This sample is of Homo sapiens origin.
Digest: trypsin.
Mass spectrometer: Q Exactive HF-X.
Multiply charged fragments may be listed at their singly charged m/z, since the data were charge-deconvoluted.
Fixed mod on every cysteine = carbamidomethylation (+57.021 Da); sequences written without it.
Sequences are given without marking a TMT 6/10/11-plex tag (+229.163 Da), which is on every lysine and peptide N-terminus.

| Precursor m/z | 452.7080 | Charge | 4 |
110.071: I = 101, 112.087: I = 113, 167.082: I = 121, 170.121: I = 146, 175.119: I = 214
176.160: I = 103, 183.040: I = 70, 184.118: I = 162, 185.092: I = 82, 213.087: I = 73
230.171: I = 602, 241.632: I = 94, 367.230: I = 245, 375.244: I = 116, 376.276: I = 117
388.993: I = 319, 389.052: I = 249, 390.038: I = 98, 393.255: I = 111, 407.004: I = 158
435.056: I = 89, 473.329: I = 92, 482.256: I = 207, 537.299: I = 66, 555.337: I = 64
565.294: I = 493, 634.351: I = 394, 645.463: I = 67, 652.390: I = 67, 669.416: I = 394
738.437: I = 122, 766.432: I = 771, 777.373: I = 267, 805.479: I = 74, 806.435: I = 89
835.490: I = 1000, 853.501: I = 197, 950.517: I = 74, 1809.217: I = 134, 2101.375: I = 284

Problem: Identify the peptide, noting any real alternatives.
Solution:
* HDT[+79.9663]PDPS[+79.9663]PLRGAR - 99%

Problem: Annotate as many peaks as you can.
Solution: 110.071 [immonium H], 112.087 [immonium R-NH3], 175.119 [y1], 184.118 [b1++], 185.092 [internal-PD-CO], 213.087 [internal-PD], 230.171 [cleaved tag], 241.632 [b2++], 367.230 [b1], 482.256 [b2], 555.337 [y5-NH3], 565.294 [b3-H3PO4], 652.390 [y6-NH3], 669.416 [y6], 738.437 [y7-H3PO4], 777.373 [b5-H3PO4], 835.490 [y8-H3PO4], 950.517 [y9-H3PO4]

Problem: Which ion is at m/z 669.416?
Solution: m/z 669.416 is labelled y6, which refers to the last 6 residues (PLRGAR), charge 1+.